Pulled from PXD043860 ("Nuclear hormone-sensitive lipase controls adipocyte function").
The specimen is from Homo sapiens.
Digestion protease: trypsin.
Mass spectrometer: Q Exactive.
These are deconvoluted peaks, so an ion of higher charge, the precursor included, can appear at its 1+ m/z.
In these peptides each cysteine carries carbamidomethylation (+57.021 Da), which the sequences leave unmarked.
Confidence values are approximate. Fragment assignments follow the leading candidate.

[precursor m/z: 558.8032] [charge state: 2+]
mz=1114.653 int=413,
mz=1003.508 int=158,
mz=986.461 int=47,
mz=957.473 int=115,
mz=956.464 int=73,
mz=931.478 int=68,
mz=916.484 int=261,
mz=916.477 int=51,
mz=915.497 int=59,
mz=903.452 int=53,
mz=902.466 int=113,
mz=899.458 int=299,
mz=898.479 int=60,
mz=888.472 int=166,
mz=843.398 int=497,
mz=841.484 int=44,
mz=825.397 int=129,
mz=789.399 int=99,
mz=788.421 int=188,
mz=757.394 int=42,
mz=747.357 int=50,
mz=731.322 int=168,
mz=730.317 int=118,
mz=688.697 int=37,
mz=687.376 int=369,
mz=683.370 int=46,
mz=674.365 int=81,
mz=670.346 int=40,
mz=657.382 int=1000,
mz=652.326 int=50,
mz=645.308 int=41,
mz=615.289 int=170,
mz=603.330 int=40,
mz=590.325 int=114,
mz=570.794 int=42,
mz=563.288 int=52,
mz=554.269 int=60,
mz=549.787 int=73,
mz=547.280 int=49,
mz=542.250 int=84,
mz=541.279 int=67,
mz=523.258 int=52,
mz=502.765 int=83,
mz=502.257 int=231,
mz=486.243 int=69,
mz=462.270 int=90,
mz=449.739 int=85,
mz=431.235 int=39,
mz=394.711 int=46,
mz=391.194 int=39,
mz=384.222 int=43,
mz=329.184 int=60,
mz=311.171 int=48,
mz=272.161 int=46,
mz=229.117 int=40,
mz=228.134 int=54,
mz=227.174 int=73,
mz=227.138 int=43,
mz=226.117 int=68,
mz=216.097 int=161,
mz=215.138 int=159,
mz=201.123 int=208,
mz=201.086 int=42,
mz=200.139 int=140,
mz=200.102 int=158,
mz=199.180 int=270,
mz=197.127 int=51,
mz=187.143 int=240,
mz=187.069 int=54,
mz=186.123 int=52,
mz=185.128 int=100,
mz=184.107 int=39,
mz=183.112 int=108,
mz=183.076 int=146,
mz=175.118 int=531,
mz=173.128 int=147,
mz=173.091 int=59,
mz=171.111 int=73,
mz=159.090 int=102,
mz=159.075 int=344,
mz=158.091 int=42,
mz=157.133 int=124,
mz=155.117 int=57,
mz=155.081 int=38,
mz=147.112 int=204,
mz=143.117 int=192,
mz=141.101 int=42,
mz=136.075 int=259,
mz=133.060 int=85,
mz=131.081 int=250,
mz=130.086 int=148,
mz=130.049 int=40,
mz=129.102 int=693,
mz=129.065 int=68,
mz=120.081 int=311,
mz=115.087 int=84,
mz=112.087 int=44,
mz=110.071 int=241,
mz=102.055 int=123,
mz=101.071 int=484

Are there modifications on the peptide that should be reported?
None.

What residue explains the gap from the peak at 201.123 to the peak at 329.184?
The gap equals 128.061 and corresponds to glutamine (Q), which has a residue mass of 128.059.

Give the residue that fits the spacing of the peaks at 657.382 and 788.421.
The residue mass of methionine (M) is 131.040, which matches the gap of 131.039.

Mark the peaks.
y1 +R at 175.118, y5 at 657.382, y6 +M at 788.421, y6 2+ at 394.711, y7 +Q at 916.484, y8 +S at 1003.508, y8 2+ at 502.257, b2 +LS at 201.123, b3 +Q at 329.184, y1-NH3 at 158.091, y7-NH3 at 899.458, b2-H2O at 183.112, b3-H2O at 311.171, a2 at 173.128, Q immonium at 101.071, R-NH3 immonium at 112.087, W immonium at 159.090

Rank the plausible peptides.
LSQMPAWKR
Confidence: 98%

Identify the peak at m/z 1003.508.
At m/z 1003.508 the ion is y8, which denotes the last 8 residues (SQMPAWKR), charge 1+.

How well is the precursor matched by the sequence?
Compared with the calculated m/z (558.8028), the error amounts to +0.8 ppm.

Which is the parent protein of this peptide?
Phostensin (PPP1R18, Q6NYC8), residues 33 to 41.